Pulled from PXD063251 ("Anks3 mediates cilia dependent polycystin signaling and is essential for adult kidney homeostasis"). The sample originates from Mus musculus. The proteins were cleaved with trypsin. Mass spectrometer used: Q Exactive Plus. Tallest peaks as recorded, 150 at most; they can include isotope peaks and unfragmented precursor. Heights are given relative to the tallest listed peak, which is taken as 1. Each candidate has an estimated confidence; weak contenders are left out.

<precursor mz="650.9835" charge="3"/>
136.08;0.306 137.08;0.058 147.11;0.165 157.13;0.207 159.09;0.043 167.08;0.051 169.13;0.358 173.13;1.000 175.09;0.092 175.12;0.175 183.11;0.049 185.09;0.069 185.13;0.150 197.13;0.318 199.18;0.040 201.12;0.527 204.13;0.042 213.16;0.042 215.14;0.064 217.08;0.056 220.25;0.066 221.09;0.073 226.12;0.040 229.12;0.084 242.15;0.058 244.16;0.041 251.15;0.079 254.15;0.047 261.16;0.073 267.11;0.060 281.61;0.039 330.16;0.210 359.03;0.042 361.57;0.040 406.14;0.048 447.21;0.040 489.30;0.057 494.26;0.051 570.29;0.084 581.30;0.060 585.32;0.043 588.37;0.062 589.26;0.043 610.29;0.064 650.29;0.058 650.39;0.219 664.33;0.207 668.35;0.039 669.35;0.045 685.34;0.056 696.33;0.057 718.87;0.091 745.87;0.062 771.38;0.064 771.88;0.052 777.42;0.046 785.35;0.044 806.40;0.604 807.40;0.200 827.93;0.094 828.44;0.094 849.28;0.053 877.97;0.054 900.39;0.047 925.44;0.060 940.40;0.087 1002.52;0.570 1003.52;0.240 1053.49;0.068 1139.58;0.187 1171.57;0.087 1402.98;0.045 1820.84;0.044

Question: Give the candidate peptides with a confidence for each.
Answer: SLEMYGVDLHPVYGENK
Confidence in the match: 99%

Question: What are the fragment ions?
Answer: Y immonium (136.08), Y immonium M+1 (137.08), y1 (147.11), int. PV-CO (169.13), a2 (173.13), b2-H2O (183.11), int. PV (197.13), b2 (201.12), int. YG (221.09), int. DL (229.12), int. LH (251.15), y2 (261.16), b3 (330.16), y4 (447.21), y5 (610.29), y12++ (664.33), y13++ (745.87), y7 (806.40), y7 M+1 (807.40), y8-H2O (925.44), y10 (1171.57)

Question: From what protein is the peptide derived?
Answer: Band 4.1-like protein 4A (Epb41l4a, P52963), residues 202 to 218.